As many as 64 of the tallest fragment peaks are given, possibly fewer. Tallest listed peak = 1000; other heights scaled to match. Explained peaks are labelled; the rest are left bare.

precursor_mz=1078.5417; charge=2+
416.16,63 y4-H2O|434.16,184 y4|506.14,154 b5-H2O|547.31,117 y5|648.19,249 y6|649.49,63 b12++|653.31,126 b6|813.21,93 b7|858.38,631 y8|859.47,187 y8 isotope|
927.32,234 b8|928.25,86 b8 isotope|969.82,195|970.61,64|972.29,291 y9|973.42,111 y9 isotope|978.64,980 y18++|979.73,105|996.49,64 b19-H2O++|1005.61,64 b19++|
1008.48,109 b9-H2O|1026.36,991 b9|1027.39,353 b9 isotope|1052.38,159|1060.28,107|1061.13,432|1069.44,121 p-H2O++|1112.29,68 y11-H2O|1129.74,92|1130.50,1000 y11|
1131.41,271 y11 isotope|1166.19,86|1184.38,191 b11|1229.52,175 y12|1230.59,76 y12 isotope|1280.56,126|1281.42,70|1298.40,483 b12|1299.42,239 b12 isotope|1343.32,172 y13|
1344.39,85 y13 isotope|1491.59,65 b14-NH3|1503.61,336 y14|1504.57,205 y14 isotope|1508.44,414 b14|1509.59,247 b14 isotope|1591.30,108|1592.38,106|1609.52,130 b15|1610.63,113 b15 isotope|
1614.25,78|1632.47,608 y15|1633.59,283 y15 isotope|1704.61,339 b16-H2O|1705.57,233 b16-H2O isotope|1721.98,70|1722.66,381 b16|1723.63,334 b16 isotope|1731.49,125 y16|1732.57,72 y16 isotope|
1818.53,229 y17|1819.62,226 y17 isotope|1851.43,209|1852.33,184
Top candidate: SIHSVEC[+57.0215]NVGTNPITIETGK, probability 0.99
Molecular formula: C90H150N26O33S; Precursor mass error: +5.1 ppm; Bond coverage: 14 of 19; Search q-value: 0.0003; Protein match: Polyribonucleotide nucleotidyltransferase (pnp, B2UNA9); Taxon: Akkermansia muciniphila; Residues the ladder does not order: S1-I2, G10-T11, P13-I14, E17-G19

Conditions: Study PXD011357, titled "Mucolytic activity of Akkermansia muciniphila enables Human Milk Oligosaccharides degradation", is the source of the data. Derived from Akkermansia muciniphila ATCC BAA-835. The study asks whether Akkermansia muciniphila can grow on human milk and degrade human milk oligosaccharides using its mucin-degrading enzymes. Label-free proteomics compared cells grown in basal medium with purified mucin (15 h) against cells grown with 10% human milk (48 h), with 4 biological replicates each and each gel lane cut into three slices. Recorded for this sample: strain: Muc T (ATCC BAA-835); material: cells; genotype: wild type; medium: basal medium with 0.5% purified mucin; time: 15 h. Proteins were proteolysed with trypsin. These are CID spectra acquired on LTQ Orbitrap. Fragment masses are of low resolution, good to about 0.5 m/z.